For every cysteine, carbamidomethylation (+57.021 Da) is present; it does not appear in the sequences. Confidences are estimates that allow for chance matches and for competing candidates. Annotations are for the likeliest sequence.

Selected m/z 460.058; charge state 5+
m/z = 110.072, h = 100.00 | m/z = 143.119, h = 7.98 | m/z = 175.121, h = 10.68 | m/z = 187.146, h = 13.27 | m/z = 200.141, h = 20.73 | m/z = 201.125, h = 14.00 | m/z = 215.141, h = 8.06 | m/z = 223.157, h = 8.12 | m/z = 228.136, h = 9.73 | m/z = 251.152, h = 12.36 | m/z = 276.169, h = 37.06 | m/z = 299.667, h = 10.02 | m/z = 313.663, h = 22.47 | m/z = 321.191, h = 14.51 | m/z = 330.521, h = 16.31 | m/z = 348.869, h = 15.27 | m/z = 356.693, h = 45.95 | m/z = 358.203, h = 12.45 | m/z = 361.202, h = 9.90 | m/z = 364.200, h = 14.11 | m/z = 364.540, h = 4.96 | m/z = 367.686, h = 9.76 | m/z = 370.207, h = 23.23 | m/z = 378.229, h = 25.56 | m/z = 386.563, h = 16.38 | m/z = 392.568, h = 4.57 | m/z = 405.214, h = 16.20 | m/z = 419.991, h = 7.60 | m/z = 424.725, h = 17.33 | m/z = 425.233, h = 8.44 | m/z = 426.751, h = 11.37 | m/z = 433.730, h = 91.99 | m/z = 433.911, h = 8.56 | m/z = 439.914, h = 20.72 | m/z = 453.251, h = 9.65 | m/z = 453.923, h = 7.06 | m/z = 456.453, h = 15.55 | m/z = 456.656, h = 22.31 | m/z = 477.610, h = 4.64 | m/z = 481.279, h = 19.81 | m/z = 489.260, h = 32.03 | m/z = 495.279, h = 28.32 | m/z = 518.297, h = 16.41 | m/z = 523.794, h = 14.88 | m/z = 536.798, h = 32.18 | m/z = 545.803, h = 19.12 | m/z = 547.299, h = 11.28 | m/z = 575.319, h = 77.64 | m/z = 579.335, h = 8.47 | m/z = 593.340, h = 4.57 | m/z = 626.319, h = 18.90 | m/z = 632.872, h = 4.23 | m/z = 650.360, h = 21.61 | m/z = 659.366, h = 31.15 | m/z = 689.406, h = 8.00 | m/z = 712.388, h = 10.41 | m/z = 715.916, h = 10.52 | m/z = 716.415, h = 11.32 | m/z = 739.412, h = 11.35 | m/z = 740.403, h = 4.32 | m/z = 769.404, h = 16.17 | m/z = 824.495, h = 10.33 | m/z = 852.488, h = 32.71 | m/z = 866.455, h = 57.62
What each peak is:
y1: 175.121
y2: 276.169
y3: 405.214
y4: 518.297
y5: 575.319
y6: 712.388
y6^2: 356.693
y7: 769.404
y8: 866.455
y8^2: 433.730
y10^2: 547.299
b3: 361.202
b4: 489.260
b5: 626.319
b5^2: 313.663
b6: 739.412
b6^2: 370.207
b7: 852.488
b7^2: 426.751
b8^2: 495.279
b8^3: 330.521
b9^2: 545.803
b9^3: 364.200
b11^2: 659.366
b11^3: 439.914
b12^2: 715.916
b12^3: 477.610
y8-H2O^2: 424.725
b9-H2O^2: 536.798
b10-H2O^2: 593.340
b11-H2O^2: 650.360
a7: 824.495
p-H2O^5: 456.453
p-NH3^5: 456.656
int(TL-CO): 187.146
int(LN-CO): 200.141
int(TL): 215.141
int(HL-CO): 223.157
int(LN): 228.136
int(HL): 251.152
imm. H: 110.072
b12^2 13C: 716.415
Ranking: {"RGFQHLLHTLNLPGHGLETR": "secure, 99%"}
Modifications: none | Theoretical neutral mass: 2295.2349 Da | Share of listed intensity explained: 81% | Bond coverage: 17 of 19 | Species: Homo sapiens | Neutral mass: 2295.254 Da | Stretches of unproven order: R1-F3

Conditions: Organism of origin: Homo sapiens. MS2 fragmentation method: HCD.